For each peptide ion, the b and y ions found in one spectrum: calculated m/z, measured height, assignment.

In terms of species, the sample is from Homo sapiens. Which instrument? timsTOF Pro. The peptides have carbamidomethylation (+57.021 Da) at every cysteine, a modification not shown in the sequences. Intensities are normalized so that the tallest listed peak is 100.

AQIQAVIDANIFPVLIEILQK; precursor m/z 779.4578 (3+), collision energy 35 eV
275.171 [33] = y2,
313.187 [36] = b3,
388.255 [49] = y3,
441.246 [48] = b4,
501.340 [49] = y4,
512.283 [40] = b5,
526.839 [53] = y9++,
600.374 [34] = y10++,
611.351 [100] = b6,
630.382 [20] = y5,
724.435 [38] = b7,
743.466 [54] = y6,
839.462 [29] = b8,
856.550 [49] = y7,
863.511 [13] = y15++,
910.499 [25] = b9,
955.619 [26] = y8,
1012.593 [26] = y18++,
1024.542 [50] = b10,
1052.671 [38] = y9,
1069.135 [24] = y19++,
1137.626 [43] = b11,
1199.740 [28] = y10,
1284.695 [7] = b12,
1426.867 [21] = y12

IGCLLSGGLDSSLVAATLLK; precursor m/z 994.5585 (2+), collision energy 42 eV
260.197 [37] = y2,
331.143 [73] = b3,
373.281 [58] = y3,
444.228 [100] = b4,
474.329 [75] = y4,
545.366 [57] = y5,
557.312 [94] = b5,
616.403 [65] = y6,
644.344 [30] = b6,
701.365 [31] = b7,
715.471 [19] = y7,
758.387 [48] = b8,
828.555 [30] = y8,
871.471 [22] = b9,
915.587 [4] = y9,
986.498 [20] = b10,
1002.619 [27] = y10,
1073.530 [23] = b11,
1117.646 [24] = y11,
1160.562 [29] = b12,
1230.730 [23] = y12,
1273.646 [15] = b13,
1287.752 [27] = y13,
1344.773 [4] = y14,
1431.805 [22] = y15

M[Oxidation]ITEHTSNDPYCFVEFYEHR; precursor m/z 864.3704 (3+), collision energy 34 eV
376.180 [100] = y5++,
440.701 [80] = y6++,
441.220 [76] = y3,
490.235 [85] = y7++,
523.216 [93] = b9++,
571.743 [62] = b10++,
604.284 [44] = y4,
643.785 [98] = y9++,
751.352 [88] = y5,
773.843 [75] = y11++,
806.824 [80] = b13++,
880.395 [88] = y6,
888.378 [77] = y13++,
920.879 [43] = b15++,
979.463 [59] = y7,
1045.426 [20] = b9,
1050.947 [11] = y16++,
1140.467 [71] = b18++,
1286.562 [52] = y9

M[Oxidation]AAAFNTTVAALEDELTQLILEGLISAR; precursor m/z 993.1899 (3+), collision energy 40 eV
333.188 [100] = y3,
446.272 [90] = y4,
508.222 [71] = b5,
559.356 [63] = y5,
616.378 [75] = y6,
723.313 [27] = b7,
745.420 [46] = y7,
824.361 [16] = b8,
858.504 [27] = y8,
923.429 [35] = b9,
971.588 [30] = y9,
994.466 [22] = b10